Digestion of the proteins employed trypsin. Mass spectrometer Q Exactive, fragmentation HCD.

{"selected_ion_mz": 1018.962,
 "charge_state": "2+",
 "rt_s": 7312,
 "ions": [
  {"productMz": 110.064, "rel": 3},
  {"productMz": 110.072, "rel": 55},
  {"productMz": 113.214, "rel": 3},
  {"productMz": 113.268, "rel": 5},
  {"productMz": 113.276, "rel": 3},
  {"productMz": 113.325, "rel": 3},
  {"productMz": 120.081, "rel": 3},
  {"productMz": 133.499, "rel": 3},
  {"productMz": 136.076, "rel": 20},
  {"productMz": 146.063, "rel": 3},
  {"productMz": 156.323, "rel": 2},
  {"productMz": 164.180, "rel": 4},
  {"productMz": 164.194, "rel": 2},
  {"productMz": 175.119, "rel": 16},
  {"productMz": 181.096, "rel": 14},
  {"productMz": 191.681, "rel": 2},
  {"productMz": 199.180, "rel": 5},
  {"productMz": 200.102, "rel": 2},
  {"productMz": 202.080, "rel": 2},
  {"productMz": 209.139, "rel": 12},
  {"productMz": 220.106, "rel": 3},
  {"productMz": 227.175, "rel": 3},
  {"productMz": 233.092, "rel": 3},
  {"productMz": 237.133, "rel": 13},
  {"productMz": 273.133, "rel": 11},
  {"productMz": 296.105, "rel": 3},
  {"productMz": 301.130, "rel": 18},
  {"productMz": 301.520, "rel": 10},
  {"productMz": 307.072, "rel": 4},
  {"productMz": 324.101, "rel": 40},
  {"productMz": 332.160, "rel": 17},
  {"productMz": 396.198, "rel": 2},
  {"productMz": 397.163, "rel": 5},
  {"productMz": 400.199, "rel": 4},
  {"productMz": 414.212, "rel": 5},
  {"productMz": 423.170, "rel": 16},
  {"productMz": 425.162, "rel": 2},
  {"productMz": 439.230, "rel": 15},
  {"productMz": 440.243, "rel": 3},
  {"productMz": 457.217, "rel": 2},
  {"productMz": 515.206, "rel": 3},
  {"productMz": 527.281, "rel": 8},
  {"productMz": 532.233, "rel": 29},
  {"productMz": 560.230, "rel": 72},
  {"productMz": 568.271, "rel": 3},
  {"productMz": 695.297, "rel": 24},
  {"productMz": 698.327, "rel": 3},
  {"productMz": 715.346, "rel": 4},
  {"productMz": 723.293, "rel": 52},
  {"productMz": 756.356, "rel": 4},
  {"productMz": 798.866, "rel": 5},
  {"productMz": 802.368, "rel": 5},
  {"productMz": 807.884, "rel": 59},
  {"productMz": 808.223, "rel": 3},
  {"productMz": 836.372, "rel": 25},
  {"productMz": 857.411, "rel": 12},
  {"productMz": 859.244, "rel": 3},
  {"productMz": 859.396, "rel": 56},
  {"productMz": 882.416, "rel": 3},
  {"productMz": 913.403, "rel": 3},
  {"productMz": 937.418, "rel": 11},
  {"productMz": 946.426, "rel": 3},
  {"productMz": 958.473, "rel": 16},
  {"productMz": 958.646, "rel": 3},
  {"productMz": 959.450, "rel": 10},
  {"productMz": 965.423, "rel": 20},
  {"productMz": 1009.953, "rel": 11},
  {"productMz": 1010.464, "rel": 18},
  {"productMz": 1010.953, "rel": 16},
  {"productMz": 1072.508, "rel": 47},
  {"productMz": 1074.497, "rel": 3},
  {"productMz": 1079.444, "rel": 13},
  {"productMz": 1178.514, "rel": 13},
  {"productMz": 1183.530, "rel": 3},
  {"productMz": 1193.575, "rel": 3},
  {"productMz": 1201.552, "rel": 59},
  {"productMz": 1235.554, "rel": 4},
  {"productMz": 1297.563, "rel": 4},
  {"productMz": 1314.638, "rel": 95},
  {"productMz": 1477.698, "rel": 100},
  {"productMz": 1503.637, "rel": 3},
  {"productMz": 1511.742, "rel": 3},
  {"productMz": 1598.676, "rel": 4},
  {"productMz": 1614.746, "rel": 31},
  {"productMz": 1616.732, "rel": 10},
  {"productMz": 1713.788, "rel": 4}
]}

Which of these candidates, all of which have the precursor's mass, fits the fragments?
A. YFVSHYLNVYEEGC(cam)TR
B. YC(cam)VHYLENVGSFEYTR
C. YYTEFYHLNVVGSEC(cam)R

Candidate B.

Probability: 99%
Interpreted peaks:
m/z 110.072: imm H
m/z 120.081: imm F
m/z 136.076: imm Y
m/z 175.119: y1
m/z 209.139: internal VH-CO
m/z 237.133: internal VH
m/z 273.133: internal HY-CO
m/z 296.105: a2
m/z 301.130: internal HY
m/z 324.101: b2
m/z 397.163: internal C(cam)VH
m/z 400.199: internal VHY
m/z 414.212: internal HYL
m/z 423.170: b3
m/z 439.230: y3
m/z 532.233: a4
m/z 560.230: b4
m/z 568.271: y4
m/z 695.297: a5
m/z 698.327: y5-NH3
m/z 715.346: y5
m/z 723.293: b5
m/z 798.866: y13-H2O++
m/z 802.368: y6
m/z 807.884: y13++
m/z 836.372: b6
m/z 857.411: y14++
m/z 859.396: y7
m/z 937.418: y15++
m/z 958.473: y8
m/z 965.423: b7
m/z 1009.953: parent-H2O++
m/z 1010.464: parent-NH3++
m/z 1072.508: y9
m/z 1079.444: b8
m/z 1178.514: b9
m/z 1183.530: y10-H2O
m/z 1201.552: y10
m/z 1235.554: b10
m/z 1314.638: y11
m/z 1477.698: y12
m/z 1598.676: b13
m/z 1614.746: y13